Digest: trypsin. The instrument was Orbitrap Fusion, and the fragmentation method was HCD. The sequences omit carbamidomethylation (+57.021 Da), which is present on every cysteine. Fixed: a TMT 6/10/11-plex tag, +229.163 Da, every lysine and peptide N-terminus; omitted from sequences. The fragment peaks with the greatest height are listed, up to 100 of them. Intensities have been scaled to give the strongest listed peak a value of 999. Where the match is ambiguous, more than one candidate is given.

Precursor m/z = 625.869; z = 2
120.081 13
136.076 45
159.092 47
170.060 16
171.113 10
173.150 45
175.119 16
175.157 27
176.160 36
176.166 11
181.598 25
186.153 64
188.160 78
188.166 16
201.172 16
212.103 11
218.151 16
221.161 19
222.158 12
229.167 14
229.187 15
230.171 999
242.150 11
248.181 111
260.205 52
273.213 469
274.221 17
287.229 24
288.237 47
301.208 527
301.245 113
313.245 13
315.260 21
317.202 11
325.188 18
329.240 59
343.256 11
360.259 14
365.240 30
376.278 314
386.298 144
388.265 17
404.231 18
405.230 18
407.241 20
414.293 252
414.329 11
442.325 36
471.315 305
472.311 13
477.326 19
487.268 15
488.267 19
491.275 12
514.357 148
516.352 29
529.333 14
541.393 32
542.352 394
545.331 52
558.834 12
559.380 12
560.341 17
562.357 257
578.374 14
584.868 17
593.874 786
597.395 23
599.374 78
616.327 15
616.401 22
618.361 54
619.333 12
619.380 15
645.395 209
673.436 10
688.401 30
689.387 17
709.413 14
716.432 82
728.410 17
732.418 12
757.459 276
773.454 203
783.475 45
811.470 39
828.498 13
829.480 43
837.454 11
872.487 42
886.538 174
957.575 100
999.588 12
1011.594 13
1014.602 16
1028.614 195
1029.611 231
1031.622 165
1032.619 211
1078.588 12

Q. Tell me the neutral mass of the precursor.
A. The expression (m/z − 1.00728) × 2 evaluates to 1249.723 Da.

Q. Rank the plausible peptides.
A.
#1 ALGAM(ox)WK: 0.98

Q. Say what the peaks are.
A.
ion	m/z
y1	376.278
y2	562.357
y5	837.454
b1	301.208
b2	414.293
b3	471.315
b4	542.352
b5	689.387
y2-NH3	545.331
y3-CH4SO	645.395
y4-CH4SO	716.432
y5-CH4SO	773.454
y6-CH4SO	886.538
b6-CH4SO	811.470
a1	273.213
a2	386.298
a4	514.357
parent-CH4SO^2	593.874
internal LGA	242.150
immonium W	159.092
whole tag	230.171

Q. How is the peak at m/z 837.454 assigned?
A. The identity of the m/z 837.454 peak is y5: the last 5 residues (GAMWK), charge 1+.

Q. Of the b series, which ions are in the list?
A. b1, b2, b3, b4 and b5.

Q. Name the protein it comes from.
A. E3 ubiquitin-protein ligase TRIM9 (Trim9, Q91ZY8), residues 265 to 271.